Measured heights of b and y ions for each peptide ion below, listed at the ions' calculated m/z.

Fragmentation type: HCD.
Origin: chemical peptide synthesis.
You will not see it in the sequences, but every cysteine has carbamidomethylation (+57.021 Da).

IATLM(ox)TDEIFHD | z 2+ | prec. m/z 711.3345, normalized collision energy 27
peak 185.128 I=45.9 [b2]
peak 271.104 I=32.1 [y2]
peak 286.176 I=46.8 [b3]
peak 418.172 I=26.5 [y3]
peak 512.208 I=23.9 [y8 2+]
peak 619.274 I=46.9 [y10 2+]
peak 654.792 I=27.4 [y11 2+]
peak 775.326 I=25.7 [y6]
peak 876.373 I=60.4 [y7]
peak 1023.409 I=100.0 [y8]
peak 1136.493 I=20.4 [y9]
peak 1237.541 I=36.0 [y10]

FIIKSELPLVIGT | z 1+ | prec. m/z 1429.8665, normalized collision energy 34
peak 261.160 I=100.0 [b2]
peak 374.244 I=20.5 [b3]
peak 502.339 I=12.8 [b4]
peak 589.371 I=24.2 [b5]
peak 599.376 I=14.8 [y6]
peak 712.460 I=9.6 [y7]
peak 718.413 I=53.2 [b6]
peak 831.497 I=42.3 [b7]
peak 928.535 I=8.5 [y9]
peak 928.550 I=8.5 [b8]
peak 1041.634 I=6.8 [b9]
peak 1140.703 I=19.8 [b10]
peak 1253.787 I=8.9 [b11]

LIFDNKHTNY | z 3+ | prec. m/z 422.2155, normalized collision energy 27
peak 182.081 I=10.2 [y1]
peak 227.175 I=12.5 [b2]
peak 296.124 I=6.4 [y2]
peak 388.688 I=11.5 [y6 2+]
peak 397.172 I=2.5 [y3]
peak 446.201 I=9.2 [y7 2+]
peak 485.261 I=0.6 [b8 2+]
peak 519.736 I=100.0 [y8 2+]
peak 534.231 I=6.6 [y4]
peak 542.283 I=1.1 [b9 2+]
peak 576.278 I=32.6 [y9 2+]
peak 662.326 I=3.0 [y5]
peak 776.369 I=8.7 [y6]
peak 891.396 I=15.2 [y7]
peak 1038.464 I=4.5 [y8]

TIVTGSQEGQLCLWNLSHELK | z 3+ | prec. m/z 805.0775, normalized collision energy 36
peak 147.113 I=14.8 [y1]
peak 215.139 I=100.0 [b2]
peak 260.197 I=5.4 [y2]
peak 314.207 I=10.0 [b3]
peak 389.239 I=6.4 [y3]
peak 526.298 I=23.4 [y4]
peak 613.330 I=34.6 [y5]
peak 726.414 I=14.3 [y6]
peak 799.411 I=4.3 [y13 2+]
peak 840.457 I=32.9 [y7]
peak 1026.537 I=36.7 [y8]
peak 1050.513 I=4.1 [y18 2+]
peak 1139.621 I=20.7 [y9]
peak 1299.651 I=33.5 [y10]
peak 1412.735 I=17.5 [y11]
peak 1597.816 I=11.7 [y13]

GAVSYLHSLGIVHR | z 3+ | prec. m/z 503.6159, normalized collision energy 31
peak 129.066 I=19.0 [b2]
peak 156.593 I=1.4 [y2 2+]
peak 175.119 I=10.0 [y1]
peak 206.127 I=1.4 [y3 2+]
peak 228.134 I=8.4 [b3]
peak 312.178 I=6.8 [y2]
peak 315.166 I=3.5 [b4]
peak 411.246 I=9.9 [y3]
peak 459.767 I=26.7 [y8 2+]
peak 516.309 I=12.3 [y9 2+]
peak 581.352 I=17.9 [y5]
peak 597.841 I=17.6 [y10 2+]
peak 641.357 I=100.0 [y11 2+]
peak 690.891 I=34.3 [y12 2+]
peak 694.436 I=10.1 [y6]
peak 781.468 I=22.2 [y7]
peak 918.527 I=11.4 [y8]
peak 1031.611 I=1.8 [y9]

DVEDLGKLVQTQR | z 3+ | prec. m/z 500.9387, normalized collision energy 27
peak 175.119 I=2.4 [y1]
peak 202.616 I=0.2 [y3 2+]
peak 215.103 I=20.3 [b2]
peak 266.646 I=0.6 [y4 2+]
peak 303.178 I=1.4 [y2]
peak 316.180 I=0.4 [y5 2+]
peak 344.145 I=2.7 [b3]
peak 372.722 I=0.2 [y6 2+]
peak 379.190 I=0.3 [b7 2+]
peak 404.225 I=6.6 [y3]
peak 435.732 I=0.2 [b8 2+]
peak 436.769 I=3.1 [y7 2+]
peak 459.172 I=2.8 [b4]
peak 465.280 I=17.6 [y8 2+]
peak 521.822 I=18.7 [y9 2+]
peak 532.284 I=14.9 [y4]
peak 572.256 I=0.8 [b5]
peak 579.336 I=30.2 [y10 2+]
peak 629.278 I=0.5 [b6]
peak 631.352 I=10.4 [y5]
peak 643.857 I=100.0 [y11 2+]
peak 693.391 I=0.5 [y12 2+]
peak 744.436 I=11.2 [y6]
peak 757.373 I=1.0 [b7]
peak 870.457 I=2.7 [b8]
peak 872.531 I=1.0 [y7]
peak 929.553 I=2.9 [y8]
peak 969.525 I=0.4 [b9]
peak 1042.637 I=0.2 [y9]

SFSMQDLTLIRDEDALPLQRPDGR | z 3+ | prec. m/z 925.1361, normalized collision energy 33
peak 175.119 I=23.8 [y1]
peak 232.140 I=100.0 [y2]
peak 235.108 I=15.4 [b2]
peak 322.140 I=20.3 [b3]
peak 444.220 I=14.2 [y4]
peak 469.762 I=27.6 [y8 2+]
peak 526.304 I=6.5 [y9 2+]
peak 561.823 I=83.6 [y10 2+]
peak 619.336 I=9.1 [y11 2+]
peak 683.857 I=16.8 [y12 2+]
peak 826.385 I=7.7 [b14 2+]
peak 841.464 I=9.6 [y7]
peak 938.517 I=14.1 [y8]
peak 1271.634 I=34.1 [b22 2+]
peak 1651.763 I=15.2 [b14]

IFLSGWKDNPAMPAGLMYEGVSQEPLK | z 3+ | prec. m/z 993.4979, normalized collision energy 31
peak 147.113 I=22.0 [y1]
peak 260.197 I=7.7 [y2]
peak 261.160 I=81.7 [b2]
peak 357.250 I=85.7 [y3]
peak 374.244 I=19.7 [b3]
peak 461.276 I=9.1 [b4]
peak 486.292 I=23.4 [y4]
peak 518.297 I=2.1 [b5]
peak 531.274 I=11.2 [b9 2+]
peak 575.293 I=2.7 [y10 2+]
peak 579.801 I=12.7 [b10 2+]
peak 614.351 I=15.7 [y5]
peak 615.319 I=24.5 [b11 2+]
peak 680.840 I=8.9 [b12 2+]
peak 701.383 I=74.2 [y6]
peak 704.377 I=18.1 [b6]
peak 729.366 I=1.8 [b13 2+]
peak 793.395 I=12.1 [b15 2+]
peak 800.451 I=17.8 [y7]
peak 809.911 I=63.7 [y15 2+]
peak 832.472 I=6.0 [b7]
peak 849.937 I=6.3 [b16 2+]
peak 857.473 I=96.1 [y8]
peak 875.431 I=6.1 [y16 2+]
peak 915.458 I=2.8 [b17 2+]
peak 947.499 I=6.8 [b8]
peak 959.476 I=5.8 [y18 2+]
peak 986.515 I=74.1 [y9]
peak 1061.542 I=56.1 [b9]
peak 1149.579 I=100.0 [y10]
peak 1229.631 I=35.6 [b11]
peak 1280.619 I=62.2 [y11]
peak 1360.148 I=4.9 [b25 2+]
peak 1360.672 I=82.0 [b12]
peak 1393.703 I=12.7 [y12]
peak 1450.725 I=28.1 [y13]
peak 1521.762 I=6.8 [y14]
peak 1618.815 I=51.3 [y15]
peak 1749.855 I=2.5 [y16]

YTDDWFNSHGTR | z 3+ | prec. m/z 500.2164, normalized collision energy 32
peak 175.119 I=12.3 [y1]
peak 235.627 I=6.4 [y4 2+]
peak 265.118 I=20.8 [b2]
peak 276.167 I=6.9 [y2]
peak 279.143 I=4.6 [y5 2+]
peak 333.188 I=45.2 [y3]
peak 336.165 I=10.1 [y6 2+]
peak 380.145 I=2.0 [b3]
peak 409.699 I=27.4 [y7 2+]
peak 470.247 I=35.1 [y4]
peak 502.738 I=40.6 [y8 2+]
peak 557.279 I=45.5 [y5]
peak 560.252 I=27.8 [y9 2+]
peak 617.765 I=39.4 [y10 2+]
peak 668.289 I=29.5 [y11 2+]
peak 671.322 I=100.0 [y6]
peak 818.390 I=89.3 [y7]
peak 1004.470 I=11.9 [y8]
peak 1119.497 I=6.8 [y9]